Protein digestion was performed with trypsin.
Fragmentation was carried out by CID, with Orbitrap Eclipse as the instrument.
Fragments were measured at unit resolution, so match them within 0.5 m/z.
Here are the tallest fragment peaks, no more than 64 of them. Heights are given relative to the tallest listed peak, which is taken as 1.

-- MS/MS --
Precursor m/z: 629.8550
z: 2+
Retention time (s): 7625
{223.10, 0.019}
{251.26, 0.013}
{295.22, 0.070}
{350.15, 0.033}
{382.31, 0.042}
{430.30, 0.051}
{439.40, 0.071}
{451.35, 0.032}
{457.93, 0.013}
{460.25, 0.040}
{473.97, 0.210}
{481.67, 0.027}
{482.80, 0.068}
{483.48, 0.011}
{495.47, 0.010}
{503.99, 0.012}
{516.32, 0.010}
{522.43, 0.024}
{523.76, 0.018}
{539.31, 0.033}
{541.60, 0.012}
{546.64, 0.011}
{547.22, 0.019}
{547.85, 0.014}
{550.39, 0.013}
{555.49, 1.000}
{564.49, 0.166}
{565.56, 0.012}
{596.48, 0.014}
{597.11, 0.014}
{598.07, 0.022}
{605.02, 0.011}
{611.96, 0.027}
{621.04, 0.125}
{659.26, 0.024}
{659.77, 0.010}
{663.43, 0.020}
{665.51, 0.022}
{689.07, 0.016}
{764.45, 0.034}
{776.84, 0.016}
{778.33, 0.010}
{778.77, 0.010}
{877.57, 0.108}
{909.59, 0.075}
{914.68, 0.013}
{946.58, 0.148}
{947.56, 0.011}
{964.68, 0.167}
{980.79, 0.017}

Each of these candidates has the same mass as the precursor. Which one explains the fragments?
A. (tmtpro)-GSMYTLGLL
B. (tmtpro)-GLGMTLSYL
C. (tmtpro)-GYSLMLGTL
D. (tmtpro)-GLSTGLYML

Answer B: (tmtpro)-GLGMTLSYL. Count the b and y ions that match: 1 for A, 8 for B, 1 for C and 3 for D.

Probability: 99%
Peak identities: 295.22 (y2), 382.31 (y3), 621.04 (precursor-H2O++), 764.45 (b5), 877.57 (b6), 946.58 (b7-H2O), 947.56 (b7-H2O isotope), 964.68 (b7)